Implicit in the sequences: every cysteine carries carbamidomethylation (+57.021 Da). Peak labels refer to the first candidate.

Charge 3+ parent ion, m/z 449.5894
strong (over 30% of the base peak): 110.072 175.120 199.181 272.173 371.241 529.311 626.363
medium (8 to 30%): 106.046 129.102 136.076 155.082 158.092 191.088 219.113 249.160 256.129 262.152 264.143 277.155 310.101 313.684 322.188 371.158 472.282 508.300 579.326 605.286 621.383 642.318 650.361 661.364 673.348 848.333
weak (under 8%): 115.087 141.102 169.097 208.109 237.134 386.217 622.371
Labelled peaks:
m/z 175.120: y1 +R
m/z 371.241: y3 +PV
m/z 529.311: y5 +GT
m/z 626.363: y6 +P
m/z 313.684: y6++
m/z 322.188: b3 +AHL
m/z 579.326: b6 +VTG
m/z 650.361: b7 +A
m/z 158.092: y1-NH3
m/z 622.371: a7
m/z 256.129: int(PGT)
m/z 110.072: imm H
Assignment: AHLVTGAAPGTPVR
Est. probability: 0.99
Modified residues: none; Calculated mass: 1345.7466 Da; Mass error: -0.2 ppm; Cleavages seen: 7 of 13; Protein's organism: Streptomyces rimosus; Neutral mass: 1345.746 Da

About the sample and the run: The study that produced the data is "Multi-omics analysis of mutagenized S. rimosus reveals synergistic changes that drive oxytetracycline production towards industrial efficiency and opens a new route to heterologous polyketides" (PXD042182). The sample under study is from Streptomyces rimosus subsp. rimosus. Sample conditions: material: cells. Protein cleavage by trypsin. Mass spectrometer: Q Exactive HF. These are deconvoluted peaks, so an ion of higher charge, the precursor included, can appear at its 1+ m/z.